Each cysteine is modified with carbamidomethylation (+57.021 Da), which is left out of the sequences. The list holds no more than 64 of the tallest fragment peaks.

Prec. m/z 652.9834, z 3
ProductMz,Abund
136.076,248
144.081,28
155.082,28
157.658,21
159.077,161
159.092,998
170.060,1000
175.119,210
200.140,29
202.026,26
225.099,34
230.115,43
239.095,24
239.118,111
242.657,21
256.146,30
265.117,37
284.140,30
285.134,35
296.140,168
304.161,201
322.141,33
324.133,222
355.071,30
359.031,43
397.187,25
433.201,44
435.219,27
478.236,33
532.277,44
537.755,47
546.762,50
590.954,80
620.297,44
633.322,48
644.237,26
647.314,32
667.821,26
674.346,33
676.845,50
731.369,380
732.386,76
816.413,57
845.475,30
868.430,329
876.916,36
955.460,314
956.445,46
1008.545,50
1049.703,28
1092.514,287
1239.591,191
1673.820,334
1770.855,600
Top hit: WPGTYLFHSHGLQEER
Estimated confidence: 99%
Mods: none; Elemental formula: C90H125N25O25; Theoretical neutral mass: 1955.9278 Da; Share of listed intensity explained: 69%; Backbone bonds with an ion: 12 of 15; Species: Nitrososphaera viennensis
Marked peaks: W immonium at 159.092, y15+ at 1770.855, y6+ at 731.369, y14+ at 1673.820, y7+ at 868.430, y8+ at 955.460, y9+ at 1092.514, Y immonium at 136.076, y1+ at 175.119, y2+ at 304.161, y10+ at 1239.591, GT internal at 159.077, y15+++ at 590.954, y11++ at 676.845, y9++ at 546.762, y9-H2O++ at 537.755, y10++ at 620.297, y3+ at 433.201, PGTYL internal at 532.277, TY internal at 265.117, y15-H2O++ at 876.916, FH internal at 285.134, HS internal at 225.099, y8++ at 478.236, GTY internal at 322.141, y5+ at 674.346, precursor-NH3+++ at 647.314, b2+ at 284.140, a2+ at 256.146, PG internal at 155.082

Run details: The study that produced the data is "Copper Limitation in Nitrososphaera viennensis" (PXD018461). The sample was obtained from Nitrososphaera viennensis EN76. The peptides come from proteins digested with trypsin. Mass spectrometer used: Q Exactive Plus. The software merged each recognised isotope cluster into one peak at charge 1.